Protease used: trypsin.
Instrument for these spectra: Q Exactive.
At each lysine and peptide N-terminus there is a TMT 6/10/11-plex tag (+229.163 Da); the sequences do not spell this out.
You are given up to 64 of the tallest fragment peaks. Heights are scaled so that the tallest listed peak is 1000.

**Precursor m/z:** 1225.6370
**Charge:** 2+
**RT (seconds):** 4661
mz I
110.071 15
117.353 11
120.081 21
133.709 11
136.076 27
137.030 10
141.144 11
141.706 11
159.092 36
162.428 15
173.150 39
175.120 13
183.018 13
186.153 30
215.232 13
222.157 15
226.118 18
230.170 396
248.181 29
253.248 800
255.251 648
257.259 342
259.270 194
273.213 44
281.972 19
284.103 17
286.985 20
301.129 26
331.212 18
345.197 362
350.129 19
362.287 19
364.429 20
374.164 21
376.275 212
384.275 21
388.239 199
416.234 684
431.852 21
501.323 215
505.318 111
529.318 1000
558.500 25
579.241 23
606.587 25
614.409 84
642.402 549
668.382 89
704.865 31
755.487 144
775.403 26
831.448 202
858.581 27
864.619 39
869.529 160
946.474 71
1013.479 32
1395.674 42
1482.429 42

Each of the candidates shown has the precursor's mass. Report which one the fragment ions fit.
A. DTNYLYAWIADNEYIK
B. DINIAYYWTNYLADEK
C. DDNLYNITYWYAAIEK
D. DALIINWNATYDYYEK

Answer: D
Matched b and y ions by option: 2 for A, 3 for B, 3 for C and 12 for D.

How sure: near certain, 99%
Peak labels: 376.275: y1; 505.318: y2; 668.382: y3; 831.448: y4; 946.474: y5; 1395.674: y9; 345.197: b1; 416.234: b2; 529.318: b3; 642.402: b4; 755.487: b5; 869.529: b6; 388.239: a2; 501.323: a3; 614.409: a4; 301.129: int NW; 136.076: imm(Y); 159.092: imm(W); 230.170: cleaved tag